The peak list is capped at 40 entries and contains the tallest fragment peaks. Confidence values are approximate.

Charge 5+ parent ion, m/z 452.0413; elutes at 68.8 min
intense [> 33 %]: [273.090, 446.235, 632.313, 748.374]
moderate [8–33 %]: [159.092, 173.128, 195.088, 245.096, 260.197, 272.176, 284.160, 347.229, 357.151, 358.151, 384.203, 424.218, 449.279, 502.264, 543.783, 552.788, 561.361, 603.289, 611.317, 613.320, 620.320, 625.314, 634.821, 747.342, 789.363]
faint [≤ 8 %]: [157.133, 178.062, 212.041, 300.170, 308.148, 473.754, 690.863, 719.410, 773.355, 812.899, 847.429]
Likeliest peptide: GHYVRPHVGTYLDEAITSIK 99%
Modified residues: none | Precursor error: +0.1 ppm | Intensity explained: 40% | Bond coverage: 13 of 19 | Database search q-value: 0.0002 | Cleavage: one end was not made by the enzyme
Marked peaks:
b13++: 748.374
b2: 195.088
b10-H2O++: 543.783
b10++: 552.788
y5: 561.361
b11-H2O++: 625.314
y3: 347.229
b3: 358.151
b9++: 502.264
y5-H2O++: 272.176
y2: 260.197
b7++: 424.218
b5: 613.320
b12++: 690.863
b7: 847.429
b8++: 473.754
b14++: 812.899

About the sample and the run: The sample originates from Salmo salar. Experimental condition: material: blood plasma. The protease here was trypsin. Instrument = Q Exactive.